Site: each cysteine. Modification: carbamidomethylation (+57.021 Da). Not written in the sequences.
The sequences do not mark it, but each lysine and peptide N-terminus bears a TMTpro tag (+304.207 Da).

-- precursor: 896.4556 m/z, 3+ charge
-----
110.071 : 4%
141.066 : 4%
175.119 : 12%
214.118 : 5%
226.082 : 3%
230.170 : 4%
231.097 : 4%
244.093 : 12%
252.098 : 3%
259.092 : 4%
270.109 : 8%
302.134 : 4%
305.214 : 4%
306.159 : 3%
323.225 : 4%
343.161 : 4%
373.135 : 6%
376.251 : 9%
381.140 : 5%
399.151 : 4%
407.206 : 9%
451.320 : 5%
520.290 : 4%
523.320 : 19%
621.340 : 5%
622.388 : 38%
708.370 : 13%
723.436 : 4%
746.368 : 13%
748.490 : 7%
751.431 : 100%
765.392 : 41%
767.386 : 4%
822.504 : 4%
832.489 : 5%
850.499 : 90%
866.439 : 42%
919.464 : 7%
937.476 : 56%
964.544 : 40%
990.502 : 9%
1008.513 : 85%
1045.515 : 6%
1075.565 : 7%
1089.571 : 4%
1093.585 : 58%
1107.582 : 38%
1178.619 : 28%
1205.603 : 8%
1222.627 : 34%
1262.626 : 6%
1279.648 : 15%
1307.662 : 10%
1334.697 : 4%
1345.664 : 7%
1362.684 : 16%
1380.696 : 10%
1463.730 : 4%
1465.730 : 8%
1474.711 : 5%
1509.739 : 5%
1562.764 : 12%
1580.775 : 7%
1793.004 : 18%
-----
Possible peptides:
1. AFVEVNEEGTEAVAATGSTITMR (very high)
Mods: only the fixed ones; Calculated mass: 2686.3445 Da; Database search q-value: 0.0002; From protein: Serpin B6 (Serpinb6a, A0ABK0LM84); Protein's organism: Rattus norvegicus; Measured neutral mass: 2686.345 Da; Stretches of unproven order: none
Interpreted peaks:
-----
110.071 : 4% unassigned
141.066 : 4% unassigned
175.119 : 12% y1
214.118 : 5% int VN
226.082 : 3% int NE-18
230.170 : 4% unassigned
231.097 : 4% int TE
244.093 : 12% int NE
252.098 : 3% unassigned
259.092 : 4% int EE
270.109 : 8% unassigned
302.134 : 4% int TEA
305.214 : 4% intact tag
306.159 : 3% y2
323.225 : 4% unassigned
343.161 : 4% int EVN
373.135 : 6% int NEE
376.251 : 9% b1
381.140 : 5% unassigned
399.151 : 4% unassigned
407.206 : 9% y3
451.320 : 5% unassigned
520.290 : 4% y4
523.320 : 19% b2
621.340 : 5% y5
622.388 : 38% b3
708.370 : 13% y6
723.436 : 4% a4
746.368 : 13% unassigned
748.490 : 7% unassigned
751.431 : 100% b4
765.392 : 41% y7
767.386 : 4% unassigned
822.504 : 4% a5
832.489 : 5% b5-18
850.499 : 90% b5
866.439 : 42% y8
919.464 : 7% y9-18
937.476 : 56% y9
964.544 : 40% b6
990.502 : 9% y10-18
1008.513 : 85% y10
1045.515 : 6% unassigned
1075.565 : 7% b7-18
1089.571 : 4% y11-18
1093.585 : 58% b7
1107.582 : 38% y11
1178.619 : 28% y12
1205.603 : 8% b8-17
1222.627 : 34% b8
1262.626 : 6% b9-17
1279.648 : 15% b9
1307.662 : 10% y13
1334.697 : 4% unassigned
1345.664 : 7% unassigned
1362.684 : 16% b10-18
1380.696 : 10% b10
1463.730 : 4% unassigned
1465.730 : 8% y15
1474.711 : 5% unassigned
1509.739 : 5% b11
1562.764 : 12% b12-18
1580.775 : 7% b12
1793.004 : 18% unassigned
-----

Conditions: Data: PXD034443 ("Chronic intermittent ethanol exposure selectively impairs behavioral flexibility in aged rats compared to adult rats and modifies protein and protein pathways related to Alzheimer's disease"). Sample source (organism): Rattus norvegicus. Experimental condition: material: hippocampus; time: aged (70 weeks old at start); tmt mix: ethanol gavage and water gavage rats; fraction: 17. The peptides result from digestion with trypsin. What were the spectra measured on? Q Exactive HF.